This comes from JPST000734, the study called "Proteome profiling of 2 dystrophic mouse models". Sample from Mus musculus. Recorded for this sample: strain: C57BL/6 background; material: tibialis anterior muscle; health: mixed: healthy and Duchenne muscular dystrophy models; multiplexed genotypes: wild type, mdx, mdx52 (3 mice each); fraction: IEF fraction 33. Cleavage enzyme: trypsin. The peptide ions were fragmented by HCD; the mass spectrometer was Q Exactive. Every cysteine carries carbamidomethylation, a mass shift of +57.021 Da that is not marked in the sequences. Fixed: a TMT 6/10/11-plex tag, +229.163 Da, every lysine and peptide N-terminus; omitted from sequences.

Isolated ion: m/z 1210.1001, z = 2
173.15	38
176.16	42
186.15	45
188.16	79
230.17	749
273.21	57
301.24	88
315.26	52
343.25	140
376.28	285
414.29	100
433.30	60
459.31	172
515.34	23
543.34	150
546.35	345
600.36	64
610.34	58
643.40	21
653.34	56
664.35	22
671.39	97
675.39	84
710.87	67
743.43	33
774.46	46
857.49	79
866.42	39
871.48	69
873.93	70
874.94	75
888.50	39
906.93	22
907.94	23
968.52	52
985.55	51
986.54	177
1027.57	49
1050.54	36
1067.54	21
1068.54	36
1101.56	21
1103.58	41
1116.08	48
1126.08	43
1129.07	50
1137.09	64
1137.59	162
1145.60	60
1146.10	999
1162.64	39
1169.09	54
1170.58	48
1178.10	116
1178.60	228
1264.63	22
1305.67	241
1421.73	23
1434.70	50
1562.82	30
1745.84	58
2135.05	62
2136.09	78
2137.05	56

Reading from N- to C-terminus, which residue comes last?
Residue: lysine (K).

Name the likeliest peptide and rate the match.
LAEQAERYDEM[Oxidation]VESM[Oxidation]K (99%)

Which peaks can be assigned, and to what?
230.17 tag ion
546.35 y3-CH4SO+
376.28 y1+
1305.67 b9+
1178.60 p-CH4SO++ iso1
459.31 y2-CH4SO+
543.34 b3+
343.25 b1+
1178.10 p-CH4SO++
414.29 b2+
671.39 b4+
675.39 y4-CH4SO+
871.48 b6+
610.34 y3+
653.34 b9++
315.26 a1+
1434.70 b10+
1027.57 b7+
774.46 y5-CH4SO+
1050.54 y7-CH4SO+
515.34 a3+
643.40 a4+

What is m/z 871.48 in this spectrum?
The ion at m/z 871.48 is b6+, corresponding to the first 6 residues (LAEQAE), charge 1+.